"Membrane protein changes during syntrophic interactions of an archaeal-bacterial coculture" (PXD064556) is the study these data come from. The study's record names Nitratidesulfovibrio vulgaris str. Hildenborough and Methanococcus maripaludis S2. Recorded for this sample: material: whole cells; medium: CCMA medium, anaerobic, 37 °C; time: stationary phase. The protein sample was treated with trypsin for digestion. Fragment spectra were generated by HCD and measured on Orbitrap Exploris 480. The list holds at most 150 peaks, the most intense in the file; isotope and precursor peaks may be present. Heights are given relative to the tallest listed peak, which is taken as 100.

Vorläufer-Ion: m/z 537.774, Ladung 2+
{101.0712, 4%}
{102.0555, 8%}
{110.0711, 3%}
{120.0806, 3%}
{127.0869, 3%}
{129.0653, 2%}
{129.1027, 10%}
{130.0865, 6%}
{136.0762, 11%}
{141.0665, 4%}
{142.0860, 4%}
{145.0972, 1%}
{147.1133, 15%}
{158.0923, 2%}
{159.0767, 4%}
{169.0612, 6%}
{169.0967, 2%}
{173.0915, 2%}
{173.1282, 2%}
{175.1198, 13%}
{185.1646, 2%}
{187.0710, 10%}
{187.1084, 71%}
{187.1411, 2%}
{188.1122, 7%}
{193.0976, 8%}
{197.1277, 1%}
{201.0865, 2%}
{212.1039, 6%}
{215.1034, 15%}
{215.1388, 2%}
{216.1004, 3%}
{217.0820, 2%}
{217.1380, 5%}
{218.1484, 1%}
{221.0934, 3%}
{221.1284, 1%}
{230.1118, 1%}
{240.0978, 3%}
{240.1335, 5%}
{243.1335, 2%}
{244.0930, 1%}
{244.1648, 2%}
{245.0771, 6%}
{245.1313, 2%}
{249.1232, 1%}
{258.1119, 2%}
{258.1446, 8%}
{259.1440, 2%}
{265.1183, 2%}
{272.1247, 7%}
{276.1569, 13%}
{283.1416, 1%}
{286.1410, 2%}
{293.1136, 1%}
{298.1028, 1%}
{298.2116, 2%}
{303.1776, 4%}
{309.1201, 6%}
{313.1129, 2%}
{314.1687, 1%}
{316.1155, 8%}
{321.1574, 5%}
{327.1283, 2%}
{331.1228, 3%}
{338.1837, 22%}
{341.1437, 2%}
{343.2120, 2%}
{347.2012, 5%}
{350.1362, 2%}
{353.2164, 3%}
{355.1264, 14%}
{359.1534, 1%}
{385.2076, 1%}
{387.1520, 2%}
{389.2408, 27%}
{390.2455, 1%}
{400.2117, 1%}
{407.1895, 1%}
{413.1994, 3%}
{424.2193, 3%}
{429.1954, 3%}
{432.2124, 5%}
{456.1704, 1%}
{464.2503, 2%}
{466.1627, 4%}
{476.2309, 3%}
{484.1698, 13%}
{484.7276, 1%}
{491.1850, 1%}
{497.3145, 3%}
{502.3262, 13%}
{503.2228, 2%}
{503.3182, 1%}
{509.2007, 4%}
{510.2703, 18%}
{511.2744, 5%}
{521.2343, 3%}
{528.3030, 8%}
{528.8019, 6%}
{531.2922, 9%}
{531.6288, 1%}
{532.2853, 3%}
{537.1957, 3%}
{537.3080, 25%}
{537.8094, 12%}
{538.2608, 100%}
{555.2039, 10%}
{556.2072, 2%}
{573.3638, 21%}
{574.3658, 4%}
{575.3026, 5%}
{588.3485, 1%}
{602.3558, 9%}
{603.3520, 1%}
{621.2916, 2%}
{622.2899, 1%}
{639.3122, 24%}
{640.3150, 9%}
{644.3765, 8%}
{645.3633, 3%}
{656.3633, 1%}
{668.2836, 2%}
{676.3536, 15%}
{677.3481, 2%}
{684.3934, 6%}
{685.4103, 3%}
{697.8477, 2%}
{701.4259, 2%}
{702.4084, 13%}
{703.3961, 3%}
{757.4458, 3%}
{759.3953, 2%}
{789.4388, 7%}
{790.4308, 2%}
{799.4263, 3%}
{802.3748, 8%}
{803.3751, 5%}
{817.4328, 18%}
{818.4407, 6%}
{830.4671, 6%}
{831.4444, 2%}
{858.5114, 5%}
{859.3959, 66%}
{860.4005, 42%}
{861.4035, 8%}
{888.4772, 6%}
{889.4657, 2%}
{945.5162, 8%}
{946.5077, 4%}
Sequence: EGADEAILEK
ID confidence: 0.99
Modifications: none
Calculated mass: 1073.5241 Da
Matched intensity: 25%
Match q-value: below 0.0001
Protein's organism: Nitratidesulfovibrio vulgaris
Precursor neutral mass: 1073.533 Da
Order taken from the database: E1-G2
Peak identities: [(147.11, "y1"), (276.16, "y2"), (389.24, "y3"), (502.33, "y4"), (573.36, "y5"), (702.41, "y6"), (817.43, "y7"), (888.48, "y8"), (187.07, "b2"), (258.11, "b3"), (129.10, "y1-H2O"), (130.09, "y1-NH3"), (258.14, "y2-H2O"), (684.39, "y6-H2O"), (799.43, "y7-H2O"), (400.21, "y7-H2O^2"), (464.25, "y9-H2O^2"), (169.06, "b2-H2O"), (240.10, "b3-H2O"), (355.13, "b4-H2O"), (484.17, "b5-H2O"), (555.20, "b6-H2O"), (668.28, "b7-H2O"), (102.06, "a1"), (159.08, "a2"), (230.11, "a3"), (244.09, "int. GAD"), (298.10, "int. ADE-H2O"), (298.21, "int. AIL"), (316.12, "int. ADE"), (387.15, "int. ADEA"), (390.25, "y3 isotope"), (556.21, "b6-H2O isotope"), (574.37, "y5 isotope"), (818.44, "y7 isotope")]
Further peaks fit a co-eluting peptide: DVGYEYATR/2 at m/z 537.25, with y1 175.12, b2 215.10, b3 272.12, y4 510.27, y5 639.31, y6 802.37, y7 859.40